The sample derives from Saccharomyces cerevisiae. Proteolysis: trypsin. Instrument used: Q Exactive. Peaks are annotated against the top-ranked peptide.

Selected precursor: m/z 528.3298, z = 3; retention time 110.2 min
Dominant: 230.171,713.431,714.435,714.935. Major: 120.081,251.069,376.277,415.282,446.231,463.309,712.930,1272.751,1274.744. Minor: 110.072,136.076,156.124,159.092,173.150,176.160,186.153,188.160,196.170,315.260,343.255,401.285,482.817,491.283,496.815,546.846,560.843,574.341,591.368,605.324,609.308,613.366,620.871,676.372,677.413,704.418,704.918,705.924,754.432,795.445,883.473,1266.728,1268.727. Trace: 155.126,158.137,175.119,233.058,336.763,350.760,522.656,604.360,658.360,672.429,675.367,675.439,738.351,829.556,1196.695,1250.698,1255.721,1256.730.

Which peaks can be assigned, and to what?
y1+: 376.277
y2+: 463.309
y3+: 591.368
y4+: 754.432
y5+: 883.473
y6++: 620.871
b1+: 343.255
b2++: 350.760
b3+: 829.556
b3++: 415.282
b4++: 496.815
b5++: 560.843
b6++: 604.360
y3-NH3+: 574.341
a1+: 315.260
p-NH3+++: 522.656
imm(Y): 136.076
tag ion: 230.171

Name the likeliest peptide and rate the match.
(+229.16)-LK(+229.16)EYQSK(+229.16) - 99%

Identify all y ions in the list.
y1, y2, y3, y4, y5 and y6.

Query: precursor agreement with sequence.
m/z calculated: 528.3306. Resulting error: -1.5 ppm.

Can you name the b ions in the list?
b1, b2, b3, b4, b5 and b6.